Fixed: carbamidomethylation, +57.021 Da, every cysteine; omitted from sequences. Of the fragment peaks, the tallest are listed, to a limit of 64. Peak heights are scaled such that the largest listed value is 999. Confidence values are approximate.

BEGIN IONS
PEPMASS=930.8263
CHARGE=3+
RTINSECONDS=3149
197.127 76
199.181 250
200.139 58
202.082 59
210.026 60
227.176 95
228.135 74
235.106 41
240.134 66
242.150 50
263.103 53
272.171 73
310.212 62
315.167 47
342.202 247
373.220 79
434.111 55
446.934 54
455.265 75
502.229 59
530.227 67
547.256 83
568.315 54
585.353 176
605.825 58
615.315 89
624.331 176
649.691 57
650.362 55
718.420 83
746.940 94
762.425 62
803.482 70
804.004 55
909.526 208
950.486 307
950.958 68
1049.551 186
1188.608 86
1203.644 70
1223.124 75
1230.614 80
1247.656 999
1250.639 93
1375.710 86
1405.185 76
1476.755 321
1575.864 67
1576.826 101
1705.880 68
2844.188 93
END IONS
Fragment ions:
  272.171 y2
  373.220 y3
  762.425 y6
  950.486 y8
  1049.551 y9
  1247.656 y11
  624.331 y11²⁺
  1375.710 y12
  1476.755 y13
  227.176 b2
  342.202 b3
  199.181 a2
  200.139 NL-CO internal
  202.082 SN internal
  228.135 NL internal
  235.106 DF-CO internal
  242.150 LQ internal
  263.103 DF internal
  315.167 NLS internal
Candidate: LLDFGNLSNLQVTQPTVGMNFKTPR
Chance of being right: 0.90
Mods: none
Chemical formula: C124H200N34O37S
Bonds covered: 10 of 24

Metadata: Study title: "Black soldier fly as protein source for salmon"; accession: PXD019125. Organism of origin: Salmo salar. Recorded for this sample: material: skin mucus; time: 7 weeks of feeding. Protein cleavage by trypsin. Fragmentation: HCD; instrument: Q Exactive.